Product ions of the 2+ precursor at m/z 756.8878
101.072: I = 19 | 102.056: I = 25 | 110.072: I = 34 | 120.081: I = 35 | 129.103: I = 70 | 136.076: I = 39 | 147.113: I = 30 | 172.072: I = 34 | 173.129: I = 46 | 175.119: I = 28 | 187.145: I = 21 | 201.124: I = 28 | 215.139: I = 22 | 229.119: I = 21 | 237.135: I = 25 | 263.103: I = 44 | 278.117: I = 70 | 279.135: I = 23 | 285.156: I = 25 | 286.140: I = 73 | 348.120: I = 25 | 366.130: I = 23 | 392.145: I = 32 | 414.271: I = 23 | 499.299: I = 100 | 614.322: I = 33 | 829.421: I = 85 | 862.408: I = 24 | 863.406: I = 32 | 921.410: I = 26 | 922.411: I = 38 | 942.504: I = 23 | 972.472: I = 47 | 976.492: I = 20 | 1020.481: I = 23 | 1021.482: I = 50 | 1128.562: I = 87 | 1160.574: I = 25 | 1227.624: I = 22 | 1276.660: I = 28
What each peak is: 147.113 = y1 | 414.271 = y4 | 972.472 = y8 | 1128.562 = y10 | 1227.624 = y11 | 614.322 = y11++ | 286.140 = b3 | 129.103 = y1-H2O | 110.072 = H immonium | 120.081 = F immonium
ID: ADVVGVNC(cam)HFGPIK
Reliability: 85%
Alternatives: other (confidence 15%)
Modified residues: carbamidomethylation on C8
Calculated monoisotopic mass: 1511.7555 Da
Matched intensity: 31%
Bond coverage: 5 of 13
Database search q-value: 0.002
From protein: Betaine--homocysteine S-methyltransferase 1-like (LOC116294619, A0A6P8HSE7)
Observed mass: 1511.761 Da
Peptide ends: one end was not made by the enzyme

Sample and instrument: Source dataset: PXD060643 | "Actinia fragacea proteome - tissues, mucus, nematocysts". Species sampled: Actinia fragacea. Experimental condition: extract: SDT buffer protein extract, trypsin digest. The sample was digested using trypsin. Spectra from Q Exactive HF, fragmentation method HCD.